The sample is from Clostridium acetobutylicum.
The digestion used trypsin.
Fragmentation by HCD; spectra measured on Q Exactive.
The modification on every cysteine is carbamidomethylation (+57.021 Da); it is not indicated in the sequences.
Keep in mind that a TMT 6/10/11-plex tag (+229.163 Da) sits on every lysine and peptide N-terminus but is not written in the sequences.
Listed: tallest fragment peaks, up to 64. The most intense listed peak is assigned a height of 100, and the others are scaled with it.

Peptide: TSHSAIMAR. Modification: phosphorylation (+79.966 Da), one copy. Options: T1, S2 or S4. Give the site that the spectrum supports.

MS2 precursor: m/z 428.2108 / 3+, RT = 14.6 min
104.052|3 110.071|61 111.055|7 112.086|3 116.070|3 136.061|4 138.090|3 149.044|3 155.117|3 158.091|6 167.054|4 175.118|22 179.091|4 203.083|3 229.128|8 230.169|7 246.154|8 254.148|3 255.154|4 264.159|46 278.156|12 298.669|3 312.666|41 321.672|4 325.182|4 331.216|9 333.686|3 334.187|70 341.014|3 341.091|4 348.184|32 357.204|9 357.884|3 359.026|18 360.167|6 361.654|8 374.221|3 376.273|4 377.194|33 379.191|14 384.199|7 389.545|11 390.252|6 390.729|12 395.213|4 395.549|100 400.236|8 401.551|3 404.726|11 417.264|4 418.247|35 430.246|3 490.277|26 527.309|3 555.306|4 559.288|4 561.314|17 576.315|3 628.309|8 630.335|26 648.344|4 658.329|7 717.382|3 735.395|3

Site: S4. Peptide: TSHS(+79.97)AIMAR. On the basis of b_3^2 at 278.156, b_2 at 418.247 and b_3 at 555.306, the site that fits is S4, not S2. On the basis of b_3^2 at 278.156, b_1 at 331.216 and b_2 at 418.247, the site that fits is S4, not T1.

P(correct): 0.99
Interpreted peaks: imm. M = 104.052, imm. H = 110.071, imm. R-17 = 112.086, y_1-17 = 158.091, y_1 = 175.118, MA internal = 203.083, y_2-17 = 229.128, tag ion = 230.169, y_2 = 246.154, b_3^2 = 278.156, b_4-98^2 = 312.666, b_1 = 331.216, b_5-98^2 = 348.184, y_3-17 = 360.167, b_4^2 = 361.654, y_3 = 377.194, y_7-98^2 = 384.199, a_2 = 390.252, p-98^3 = 395.549, b_2-18 = 400.236, b_6-98^2 = 404.726, b_2 = 418.247, y_4 = 490.277, a_3 = 527.309, b_3 = 555.306, y_5 = 561.314, y_6-98 = 630.335